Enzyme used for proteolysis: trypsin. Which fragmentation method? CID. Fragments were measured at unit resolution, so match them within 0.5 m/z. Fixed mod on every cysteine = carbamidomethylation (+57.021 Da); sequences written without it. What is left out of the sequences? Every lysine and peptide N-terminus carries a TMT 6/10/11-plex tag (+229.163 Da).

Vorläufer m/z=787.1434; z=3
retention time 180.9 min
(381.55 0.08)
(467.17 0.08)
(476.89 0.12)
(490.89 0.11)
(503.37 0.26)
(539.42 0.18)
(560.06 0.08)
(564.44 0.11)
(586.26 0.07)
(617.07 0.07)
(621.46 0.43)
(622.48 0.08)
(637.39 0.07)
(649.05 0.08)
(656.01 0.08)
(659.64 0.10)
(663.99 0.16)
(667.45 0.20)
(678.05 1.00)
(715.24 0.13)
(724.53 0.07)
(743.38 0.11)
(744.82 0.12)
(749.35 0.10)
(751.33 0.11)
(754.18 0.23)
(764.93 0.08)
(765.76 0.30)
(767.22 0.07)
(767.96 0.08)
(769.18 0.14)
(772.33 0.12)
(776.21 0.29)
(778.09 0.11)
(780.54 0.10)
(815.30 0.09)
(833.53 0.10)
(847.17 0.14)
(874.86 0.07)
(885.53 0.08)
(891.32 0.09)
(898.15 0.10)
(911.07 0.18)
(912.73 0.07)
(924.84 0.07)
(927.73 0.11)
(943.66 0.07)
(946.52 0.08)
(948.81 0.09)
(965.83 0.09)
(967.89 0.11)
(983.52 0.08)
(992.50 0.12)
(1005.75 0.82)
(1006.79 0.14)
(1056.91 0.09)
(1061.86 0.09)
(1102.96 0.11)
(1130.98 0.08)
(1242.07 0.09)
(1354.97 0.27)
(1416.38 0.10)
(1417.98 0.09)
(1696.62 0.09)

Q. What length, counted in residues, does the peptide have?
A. Its length is 13 residues.

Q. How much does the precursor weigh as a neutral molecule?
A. Applying (m/z − 1.00728) × 3 yields 2358.408 Da.

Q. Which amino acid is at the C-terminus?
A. Lysine (K).

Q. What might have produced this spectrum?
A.
  KFVFFNIPQIQYK (99%)

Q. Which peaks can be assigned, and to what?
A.
mz,ion
490.89,b4++
503.37,y6++
539.42,y2
560.06,y7++
564.44,b5++
617.07,y8++
621.46,b6++
667.45,y3
678.05,b7++
780.54,y4
833.53,b3
847.17,b10++
911.07,b11++
992.50,b12++
1005.75,y6
1006.79,y6 13C
1354.97,b7

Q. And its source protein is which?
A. Small ribosomal subunit protein mS25 (Mrps25, Q9D125), residues 46 to 58.

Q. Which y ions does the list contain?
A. y2, y3, y4, y6, y7 and y8.